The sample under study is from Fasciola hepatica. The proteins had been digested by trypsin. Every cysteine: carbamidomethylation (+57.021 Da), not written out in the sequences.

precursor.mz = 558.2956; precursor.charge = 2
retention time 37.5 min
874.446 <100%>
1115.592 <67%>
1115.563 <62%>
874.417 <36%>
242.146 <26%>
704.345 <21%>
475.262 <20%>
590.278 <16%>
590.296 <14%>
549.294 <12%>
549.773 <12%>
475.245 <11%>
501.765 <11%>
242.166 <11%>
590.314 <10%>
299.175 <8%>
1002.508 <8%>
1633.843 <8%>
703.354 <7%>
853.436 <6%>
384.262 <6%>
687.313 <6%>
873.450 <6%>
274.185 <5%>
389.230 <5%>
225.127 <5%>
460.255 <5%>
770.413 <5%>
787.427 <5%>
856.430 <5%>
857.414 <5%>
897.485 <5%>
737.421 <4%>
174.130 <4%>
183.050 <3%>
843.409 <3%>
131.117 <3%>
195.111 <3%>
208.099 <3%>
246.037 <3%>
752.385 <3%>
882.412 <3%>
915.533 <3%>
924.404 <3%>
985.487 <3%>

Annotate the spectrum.
274.185 [y_2] | 475.262 [y_4] | 704.345 [y_6] | 874.446 [y_8] | 1002.508 [y_9] | 501.765 [y_9²⁺] | 242.146 [b_2] | 299.175 [b_3] | 687.313 [y_6-NH3] | 856.430 [y_8-H2O] | 857.414 [y_8-NH3] | 985.487 [y_9-NH3] | 225.127 [b_2-NH3] | 549.294 [p-H2O²⁺] | 549.773 [p-NH3²⁺] | 1115.592 [p]

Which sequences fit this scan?
LQGLDNSNVR
Estimated confidence: 90%
Alternatives: LQGLNDSNVR 5%
The peaks leave doubt about the order of one residue pair.

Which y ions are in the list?
y2, y4, y6, y8 and y9.

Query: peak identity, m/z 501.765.
The annotation at m/z 501.765 is y_9²⁺, which stands for the last 9 residues (QGLDNSNVR), charge 2+.

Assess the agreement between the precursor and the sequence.
Calc. m/z 558.2938, error +3.2 ppm.

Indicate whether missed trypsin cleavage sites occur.
Zero missed sites.